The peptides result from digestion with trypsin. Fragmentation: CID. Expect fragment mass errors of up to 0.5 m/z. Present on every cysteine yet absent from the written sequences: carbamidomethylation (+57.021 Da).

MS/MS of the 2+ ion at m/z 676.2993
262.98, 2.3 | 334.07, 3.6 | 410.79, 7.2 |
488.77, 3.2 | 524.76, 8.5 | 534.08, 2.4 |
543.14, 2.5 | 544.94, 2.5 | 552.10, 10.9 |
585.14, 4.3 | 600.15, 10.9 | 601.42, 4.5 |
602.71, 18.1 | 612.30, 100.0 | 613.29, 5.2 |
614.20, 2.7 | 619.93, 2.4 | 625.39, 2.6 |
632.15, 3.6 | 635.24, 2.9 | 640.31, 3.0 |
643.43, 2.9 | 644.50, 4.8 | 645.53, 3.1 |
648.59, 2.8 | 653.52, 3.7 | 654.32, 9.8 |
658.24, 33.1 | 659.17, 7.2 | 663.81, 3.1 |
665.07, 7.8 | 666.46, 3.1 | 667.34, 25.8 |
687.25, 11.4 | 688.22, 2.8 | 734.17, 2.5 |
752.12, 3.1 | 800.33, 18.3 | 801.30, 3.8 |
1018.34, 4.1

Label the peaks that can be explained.
543.14 → y5
600.15 → y6 +G
687.25 → y7 +S
800.33 → y8 +L
1018.34 → y9 +W[+31.9898]
602.71 → y11++ +DA
262.98 → b2 +M[+15.9949]D
334.07 → b3 +A
552.10 → b4 +W[+31.9898]
665.07 → b5 +L
752.12 → b6 +S
534.08 → b4-H2O
734.17 → b6-H2O
667.34 → precursor-H2O++
688.22 → y7 M+1
801.30 → y8 M+1

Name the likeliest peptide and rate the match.
M[+15.9949]DAW[+31.9898]LSGPNANK (fairly high)

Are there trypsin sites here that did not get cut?
Missed sites: 0.

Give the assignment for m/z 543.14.
Peak at m/z 543.14, assigned y5: the last 5 residues (PNANK), charge 1+.

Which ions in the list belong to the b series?
b2, b3, b4, b5 and b6.